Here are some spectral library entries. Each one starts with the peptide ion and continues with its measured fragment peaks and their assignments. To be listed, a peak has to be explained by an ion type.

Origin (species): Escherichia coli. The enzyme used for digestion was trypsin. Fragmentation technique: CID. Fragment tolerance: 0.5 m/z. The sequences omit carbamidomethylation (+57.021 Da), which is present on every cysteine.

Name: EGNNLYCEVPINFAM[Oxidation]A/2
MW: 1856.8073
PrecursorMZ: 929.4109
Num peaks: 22
500.3 5 a5
569.2 8 y5
691.4 5 b6
779.4 100 y7
780.4 20 y7 M+1
834.4 5 b7-NH3
878.5 7 y8
963.5 9 b8-NH3
1061.4 7 b9-H2O
1062.5 39 b9-NH3
1063.4 10 b9-NH3 M+1
1079.5 79 b9
1080.4 17 b9 M+1
1167.5 11 y10
1168.4 4 y10 M+1
1289.6 18 b11
1290.7 4 b11 M+1
1330.6 5 y11
1403.7 5 b12
1550.7 7 b13
1621.7 5 b14
1622.7 4 b14 M+1
Posterior probability: 99%

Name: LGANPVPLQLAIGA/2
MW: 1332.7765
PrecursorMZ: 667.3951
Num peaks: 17
260.1 10 y3
444.3 8 y5
535.2 18 b6-NH3
552.3 88 b6
553.2 12 b6 M+1
631.5 16 b7-H2O
649.3 64 b7
650.3 24 b7 M+1
658.6 71 precursor-H2O^2+
762.4 9 b8
782.5 100 y8
783.5 24 y8 M+1
890.6 13 b9
891.6 6 b9 M+1
1074.6 60 b11
1075.6 31 b11 M+1
1187.7 10 b12
Posterior probability: 99%

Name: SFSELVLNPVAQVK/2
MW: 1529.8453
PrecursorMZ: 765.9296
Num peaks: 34
374.2 12 y3
445.2 22 y4
446.2 6 y4 M+1
546.2 21 b5-H2O
564.3 13 b5
635.3 9 a6
641.4 68 y6
642.3 13 y6 M+1
645.3 56 b6-H2O
646.3 17 b6-H2O M+1
648.9 7 y12^2+
663.3 35 b6
755.4 100 y7
756.5 53 y7 M+1
776.4 29 b7
777.4 9 b7 M+1
868.5 89 y8
869.5 24 y8 M+1
872.4 7 b8-H2O
873.3 27 b8-NH3
890.5 28 b8
891.6 13 b8 M+1
967.6 42 y9
968.5 15 y9 M+1
1080.6 11 y10
1086.5 24 b10
1087.5 9 b10 M+1
1157.6 21 b11
1158.5 7 b11 M+1
1285.7 17 b12
1286.7 11 b12 M+1
1366.8 6 b13-H2O
1384.8 82 b13
1385.8 47 b13 M+1
Posterior probability: 99%

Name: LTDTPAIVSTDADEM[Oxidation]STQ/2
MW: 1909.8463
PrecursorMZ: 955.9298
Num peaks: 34
431.2 8 b4
482.3 7 y4
581.3 6 b6-H2O
599.2 8 b6
694.4 19 b7-H2O
712.4 38 b7
713.3 11 b7 M+1
726.3 5 y6
793.5 22 b8-H2O
794.6 7 b8-H2O M+1
797.3 7 y7
811.4 86 b8
812.4 39 b8 M+1
912.4 27 y8
913.3 6 y8 M+1
946.9 10 precursor-H2O^2+
981.6 3 b10-H2O
999.5 16 b10
1000.4 8 b10 M+1
1013.4 7 y9
1083.5 4 y10-NH3
1100.4 100 y10
1101.5 47 y10 M+1
1114.6 5 b11
1181.5 5 y11-H2O
1185.6 10 b12
1186.6 7 b12 M+1
1199.5 55 y11
1200.5 26 y11 M+1
1312.6 10 y12
1313.6 7 y12 M+1
1480.6 14 y14
1481.7 13 y14 M+1
1764.8 4 b17
Posterior probability: 99%